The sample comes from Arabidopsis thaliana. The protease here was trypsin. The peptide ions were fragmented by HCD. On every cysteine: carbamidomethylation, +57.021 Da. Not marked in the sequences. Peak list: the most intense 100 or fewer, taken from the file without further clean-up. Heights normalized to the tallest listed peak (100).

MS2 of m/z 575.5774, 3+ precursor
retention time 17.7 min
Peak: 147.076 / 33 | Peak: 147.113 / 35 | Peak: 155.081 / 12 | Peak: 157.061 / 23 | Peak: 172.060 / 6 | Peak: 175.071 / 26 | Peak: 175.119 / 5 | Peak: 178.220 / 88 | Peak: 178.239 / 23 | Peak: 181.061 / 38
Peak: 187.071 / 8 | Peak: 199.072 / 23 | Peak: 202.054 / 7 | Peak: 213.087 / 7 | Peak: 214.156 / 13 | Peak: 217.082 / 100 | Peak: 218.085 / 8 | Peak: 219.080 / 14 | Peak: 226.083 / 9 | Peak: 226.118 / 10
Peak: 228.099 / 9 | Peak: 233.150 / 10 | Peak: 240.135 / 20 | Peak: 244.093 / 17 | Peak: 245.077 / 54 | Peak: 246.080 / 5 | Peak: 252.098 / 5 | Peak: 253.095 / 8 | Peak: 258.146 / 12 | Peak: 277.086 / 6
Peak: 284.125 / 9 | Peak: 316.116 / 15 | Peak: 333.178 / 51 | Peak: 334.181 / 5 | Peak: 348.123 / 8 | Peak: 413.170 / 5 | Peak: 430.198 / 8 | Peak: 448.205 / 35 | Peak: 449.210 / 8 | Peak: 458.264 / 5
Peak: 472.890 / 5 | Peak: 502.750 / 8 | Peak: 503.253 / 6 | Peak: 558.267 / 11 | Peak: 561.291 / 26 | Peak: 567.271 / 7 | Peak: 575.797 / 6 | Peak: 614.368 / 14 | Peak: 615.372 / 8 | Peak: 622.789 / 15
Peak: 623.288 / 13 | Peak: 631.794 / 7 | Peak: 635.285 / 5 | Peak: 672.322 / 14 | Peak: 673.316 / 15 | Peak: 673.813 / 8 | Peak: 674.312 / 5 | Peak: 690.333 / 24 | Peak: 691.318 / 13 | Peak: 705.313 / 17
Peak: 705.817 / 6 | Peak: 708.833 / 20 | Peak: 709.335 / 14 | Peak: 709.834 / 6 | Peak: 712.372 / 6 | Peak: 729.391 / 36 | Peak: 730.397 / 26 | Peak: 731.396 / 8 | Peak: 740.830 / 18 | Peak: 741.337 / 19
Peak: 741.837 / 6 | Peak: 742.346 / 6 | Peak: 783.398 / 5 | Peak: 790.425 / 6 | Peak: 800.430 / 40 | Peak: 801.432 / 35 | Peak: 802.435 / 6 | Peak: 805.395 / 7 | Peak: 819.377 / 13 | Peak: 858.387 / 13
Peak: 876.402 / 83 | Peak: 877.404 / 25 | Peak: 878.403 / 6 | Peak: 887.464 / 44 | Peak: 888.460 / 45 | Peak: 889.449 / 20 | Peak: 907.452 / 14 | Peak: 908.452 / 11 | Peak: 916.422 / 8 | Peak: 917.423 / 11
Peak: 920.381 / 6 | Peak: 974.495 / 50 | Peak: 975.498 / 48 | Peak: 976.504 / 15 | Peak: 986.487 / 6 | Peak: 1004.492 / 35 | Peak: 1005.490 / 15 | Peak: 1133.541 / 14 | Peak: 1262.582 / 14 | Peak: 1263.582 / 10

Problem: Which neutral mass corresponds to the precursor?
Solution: A neutral mass of 1723.710 Da follows from (m/z − 1.00728) × 3.

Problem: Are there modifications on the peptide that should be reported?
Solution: Yes, it carries oxidation on M4.

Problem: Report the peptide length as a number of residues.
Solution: Residues: 15.

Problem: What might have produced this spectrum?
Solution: DEAM[+15.9949]EEKGEEIDGEK
Probability correct: 99%

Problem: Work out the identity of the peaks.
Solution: y1 at 147.113; y3 at 333.178; y4 at 448.205; y5 at 561.291; y6 at 690.333; y7 at 819.377; y8 at 876.402; y9 at 1004.492; y9++ at 502.750; y10 at 1133.541; y10++ at 567.271; y11 at 1262.582; y11++ at 631.794; y12++ at 705.313; y13++ at 740.830; b2 at 245.077; b3 at 316.116; y2-H2O at 258.146; y4-H2O at 430.198; y6-H2O at 672.322; y8-H2O at 858.387; y9-H2O at 986.487; y10-H2O++ at 558.267; y11-H2O++ at 622.789; y12-CH4SO++ at 673.316; y13-CH4SO++ at 708.833; a2 at 217.082; internal-GE at 187.071; internal-AM[+15.9949] at 219.080; internal-M[+15.9949]E at 277.086; internal-EAM[+15.9949] at 348.123; a2 isotope at 218.085; b2 isotope at 246.080; y3 isotope at 334.181; y4 isotope at 449.210; y9++ isotope at 503.253; y11-H2O++ isotope at 623.288; y12-CH4SO++ isotope at 673.813; y12-CH4SO++ 2nd isotope at 674.312; y12++ isotope at 705.817; y13-CH4SO++ isotope at 709.335; y13-CH4SO++ 2nd isotope at 709.834; y13++ isotope at 741.337; y13++ 2nd isotope at 741.837; y8 isotope at 877.404; y8 2nd isotope at 878.403; y9 isotope at 1005.490; y11 isotope at 1263.582